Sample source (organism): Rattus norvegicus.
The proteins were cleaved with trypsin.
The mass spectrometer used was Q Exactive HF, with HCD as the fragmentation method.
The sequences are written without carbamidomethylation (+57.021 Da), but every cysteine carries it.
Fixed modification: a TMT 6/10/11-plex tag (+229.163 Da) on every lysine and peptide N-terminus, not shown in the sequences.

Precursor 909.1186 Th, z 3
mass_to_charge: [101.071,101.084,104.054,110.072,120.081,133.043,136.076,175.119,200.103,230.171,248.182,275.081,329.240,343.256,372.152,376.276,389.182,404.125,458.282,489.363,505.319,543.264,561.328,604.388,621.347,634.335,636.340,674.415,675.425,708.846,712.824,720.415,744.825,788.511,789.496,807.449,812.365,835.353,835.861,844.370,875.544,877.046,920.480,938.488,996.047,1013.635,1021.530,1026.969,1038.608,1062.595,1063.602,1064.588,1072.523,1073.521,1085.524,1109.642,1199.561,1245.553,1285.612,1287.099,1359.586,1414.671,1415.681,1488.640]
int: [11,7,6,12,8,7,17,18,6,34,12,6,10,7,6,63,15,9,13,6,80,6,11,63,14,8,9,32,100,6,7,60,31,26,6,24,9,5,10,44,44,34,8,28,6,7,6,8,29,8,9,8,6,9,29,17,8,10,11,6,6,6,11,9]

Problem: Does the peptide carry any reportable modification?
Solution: Yes. Modification(s): oxidation on M7.

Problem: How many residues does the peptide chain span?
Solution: It has 19 residues.

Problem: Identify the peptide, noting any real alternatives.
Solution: LDYVSMM(ox)CNEQAYSLAVEK - 0.99

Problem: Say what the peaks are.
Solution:
101.071,Imm-Q
104.054,Imm-M
133.043,Imm-C(cam)
136.076,Imm-Y
200.103,internal-QA
230.171,tag ion
275.081,internal-CN
343.256,b1
372.152,internal-NEQ
376.276,y1
404.125,internal-CNE
458.282,b2
505.319,y2
604.388,y3
621.347,b3
675.425,y4
720.415,b4
788.511,y5
807.449,b5
875.544,y6
920.480,b6-H2O
938.488,b6
1021.530,b7-CH4SO
1038.608,y7
1085.524,b7
1109.642,y8
1245.553,b8
1359.586,b9
1488.640,b10

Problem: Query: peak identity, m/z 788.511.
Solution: The peak at m/z 788.511 is assigned to y5, which represents the last 5 residues (LAVEK), charge 1+.

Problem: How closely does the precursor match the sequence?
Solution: Computed m/z 909.1144, giving +4.6 ppm error.